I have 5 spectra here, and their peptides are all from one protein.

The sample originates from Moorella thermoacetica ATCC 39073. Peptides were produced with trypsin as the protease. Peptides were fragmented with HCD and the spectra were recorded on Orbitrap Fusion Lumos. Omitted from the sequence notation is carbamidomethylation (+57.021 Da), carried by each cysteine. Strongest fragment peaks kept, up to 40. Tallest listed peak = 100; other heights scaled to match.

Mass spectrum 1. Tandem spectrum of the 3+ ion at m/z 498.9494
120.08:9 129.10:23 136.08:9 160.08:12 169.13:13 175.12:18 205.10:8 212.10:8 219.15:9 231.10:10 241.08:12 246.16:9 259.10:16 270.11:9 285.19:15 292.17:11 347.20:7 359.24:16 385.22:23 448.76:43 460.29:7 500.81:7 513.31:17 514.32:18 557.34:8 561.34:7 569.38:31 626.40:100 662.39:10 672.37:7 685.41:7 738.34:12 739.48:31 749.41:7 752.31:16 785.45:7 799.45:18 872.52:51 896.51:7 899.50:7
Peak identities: 872.52 [y8]; 175.12 [y1]; 662.39 [y6]; 136.08 [immonium Y]; 205.10 [a2]; 561.34 [y5]; 347.20 [y3]; 500.81 [y9 2+]; 460.29 [y4]
Top hit: MTVYKPITTLATR
Est. probability: 0.99

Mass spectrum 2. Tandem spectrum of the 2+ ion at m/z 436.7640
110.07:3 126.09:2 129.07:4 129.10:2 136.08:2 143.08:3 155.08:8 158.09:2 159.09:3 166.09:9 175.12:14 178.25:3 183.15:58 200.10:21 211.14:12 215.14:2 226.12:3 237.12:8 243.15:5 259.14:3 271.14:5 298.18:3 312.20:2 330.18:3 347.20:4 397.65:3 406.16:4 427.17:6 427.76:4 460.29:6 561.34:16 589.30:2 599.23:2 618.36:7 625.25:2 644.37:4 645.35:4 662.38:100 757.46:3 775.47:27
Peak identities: 662.38 [y6]; 183.15 [a2]; 775.47 [y7]; 561.34 [y5]; 175.12 [y1]; 211.14 [b2]; 460.29 [y4]; 347.20 [y3]; 645.35 [y6-NH3]; 427.76 [p-H2O 2+]; 644.37 [y6-H2O]; 330.18 [y3-NH3]; 757.46 [y7-H2O]; 259.14 [y2-NH3]; 158.09 [y1-NH3]; 215.14 [IT internal]
Top hit: PITTLATR
Est. probability: 0.99

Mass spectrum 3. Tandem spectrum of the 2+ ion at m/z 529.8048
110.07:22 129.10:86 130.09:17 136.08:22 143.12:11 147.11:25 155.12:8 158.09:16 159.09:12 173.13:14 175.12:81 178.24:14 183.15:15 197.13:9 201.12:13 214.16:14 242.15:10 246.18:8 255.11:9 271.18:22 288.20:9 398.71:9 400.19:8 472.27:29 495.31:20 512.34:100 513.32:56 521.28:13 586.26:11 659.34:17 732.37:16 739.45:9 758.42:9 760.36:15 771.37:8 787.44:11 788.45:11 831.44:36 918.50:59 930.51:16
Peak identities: 129.10 [y1-H2O]; 831.44 [y7]; 147.11 [y1]; 130.09 [y1-NH3]; 732.37 [y6]; 930.51 [y8]; 159.09 [immonium W]; 398.71 [b7-NH3 2+]; 246.18 [y2]
Top hit: KVVGDQWVK
Est. probability: 0.99

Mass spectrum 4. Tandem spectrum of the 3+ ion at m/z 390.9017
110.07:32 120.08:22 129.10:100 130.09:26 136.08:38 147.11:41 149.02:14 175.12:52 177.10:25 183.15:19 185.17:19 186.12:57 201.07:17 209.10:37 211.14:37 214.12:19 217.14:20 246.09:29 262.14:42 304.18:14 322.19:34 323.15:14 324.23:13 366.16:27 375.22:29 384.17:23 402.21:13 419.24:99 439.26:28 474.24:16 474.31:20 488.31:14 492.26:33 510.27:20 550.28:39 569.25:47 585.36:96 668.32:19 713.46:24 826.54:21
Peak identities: 129.10 [y1-H2O]; 585.36 [y5]; 262.14 [y2]; 147.11 [y1]; 375.22 [y3]; 246.09 [b2]; 439.26 [PLID internal]; 130.09 [y1-NH3]; 713.46 [y6]; 826.54 [y7]; 488.31 [y4]; 324.23 [PLI internal]
Top hit: MNVLKPLIDK
Est. probability: 0.99

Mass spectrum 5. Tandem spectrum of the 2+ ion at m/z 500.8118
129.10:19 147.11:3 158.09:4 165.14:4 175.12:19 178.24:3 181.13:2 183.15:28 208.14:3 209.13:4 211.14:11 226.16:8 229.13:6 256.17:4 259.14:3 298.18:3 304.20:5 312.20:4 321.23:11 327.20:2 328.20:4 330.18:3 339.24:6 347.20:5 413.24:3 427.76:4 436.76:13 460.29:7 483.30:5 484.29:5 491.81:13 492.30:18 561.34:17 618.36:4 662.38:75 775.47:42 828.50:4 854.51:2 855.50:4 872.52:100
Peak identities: 872.52 [y8]; 662.38 [y6]; 775.47 [y7]; 183.15 [PI-CO internal]; 175.12 [y1]; 492.30 [p-NH3 2+]; 561.34 [y5]; 491.81 [p-H2O 2+]; 436.76 [y8 2+]; 321.23 [b3-H2O]; 211.14 [PI internal]; 226.16 [b2]; 460.29 [y4]; 339.24 [b3]; 347.20 [y3]; 209.13 [b2-NH3]; 158.09 [y1-NH3]; 427.76 [y8-H2O 2+]; 855.50 [y8-NH3]; 208.14 [b2-H2O]; 259.14 [y2-NH3]; 330.18 [y3-NH3]; 413.24 [PITT internal]; 854.51 [y8-H2O]
Top hit: KPITTLATR
Est. probability: 0.99

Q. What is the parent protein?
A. D-xylose-binding periplasmic protein (Moth_2022, Q2RGX1).

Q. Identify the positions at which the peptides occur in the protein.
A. MNVLKPLIDK (192-201), KVVGDQWVK (205-213), MTVYKPITTLATR (284-296), KPITTLATR (288-296), PITTLATR (289-296).

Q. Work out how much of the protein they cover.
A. 32/381 residues (8%).